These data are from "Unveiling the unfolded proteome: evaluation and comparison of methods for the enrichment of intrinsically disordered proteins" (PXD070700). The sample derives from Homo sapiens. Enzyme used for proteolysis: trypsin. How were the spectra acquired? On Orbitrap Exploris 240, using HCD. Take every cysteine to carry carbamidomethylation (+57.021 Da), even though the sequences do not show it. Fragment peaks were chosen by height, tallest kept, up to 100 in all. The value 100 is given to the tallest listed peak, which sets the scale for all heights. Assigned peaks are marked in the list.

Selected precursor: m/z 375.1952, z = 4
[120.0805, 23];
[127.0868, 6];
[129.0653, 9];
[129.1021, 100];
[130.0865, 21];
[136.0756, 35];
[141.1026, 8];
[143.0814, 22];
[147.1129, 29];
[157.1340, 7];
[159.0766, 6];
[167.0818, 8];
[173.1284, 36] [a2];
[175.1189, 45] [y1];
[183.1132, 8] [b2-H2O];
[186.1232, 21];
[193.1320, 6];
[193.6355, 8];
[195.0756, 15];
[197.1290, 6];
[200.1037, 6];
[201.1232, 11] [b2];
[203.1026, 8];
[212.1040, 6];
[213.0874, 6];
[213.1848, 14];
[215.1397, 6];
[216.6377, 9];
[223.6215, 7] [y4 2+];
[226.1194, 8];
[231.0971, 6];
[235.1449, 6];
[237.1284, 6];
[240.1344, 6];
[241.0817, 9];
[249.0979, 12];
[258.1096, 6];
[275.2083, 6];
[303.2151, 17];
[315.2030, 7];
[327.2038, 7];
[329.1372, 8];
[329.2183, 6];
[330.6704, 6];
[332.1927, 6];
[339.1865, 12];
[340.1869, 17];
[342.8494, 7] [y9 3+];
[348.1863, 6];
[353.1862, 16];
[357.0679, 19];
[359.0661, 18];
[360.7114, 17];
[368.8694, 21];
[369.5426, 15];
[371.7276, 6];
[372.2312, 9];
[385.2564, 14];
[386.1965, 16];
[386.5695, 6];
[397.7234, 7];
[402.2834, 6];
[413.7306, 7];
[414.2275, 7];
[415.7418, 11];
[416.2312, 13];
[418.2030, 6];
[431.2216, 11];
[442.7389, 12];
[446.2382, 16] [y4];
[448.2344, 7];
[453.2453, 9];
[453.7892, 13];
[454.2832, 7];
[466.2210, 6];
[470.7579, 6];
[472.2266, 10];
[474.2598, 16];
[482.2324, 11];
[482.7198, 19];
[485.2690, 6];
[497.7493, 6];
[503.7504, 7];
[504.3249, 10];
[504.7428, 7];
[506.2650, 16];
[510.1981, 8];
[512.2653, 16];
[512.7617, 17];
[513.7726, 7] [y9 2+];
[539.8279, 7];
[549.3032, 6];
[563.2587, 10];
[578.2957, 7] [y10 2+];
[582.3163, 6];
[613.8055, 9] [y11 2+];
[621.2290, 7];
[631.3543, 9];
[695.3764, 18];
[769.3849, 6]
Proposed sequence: TVAAESHEKVPSSR [good]
Theoretical neutral mass: 1496.7583 Da; Matched intensity: 13%; Bond coverage: 6 of 13; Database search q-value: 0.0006; Protein match: Unconventional myosin-IXb (MYO9B, Q13459); Position in protein: 1132-1145; Taxon: Homo sapiens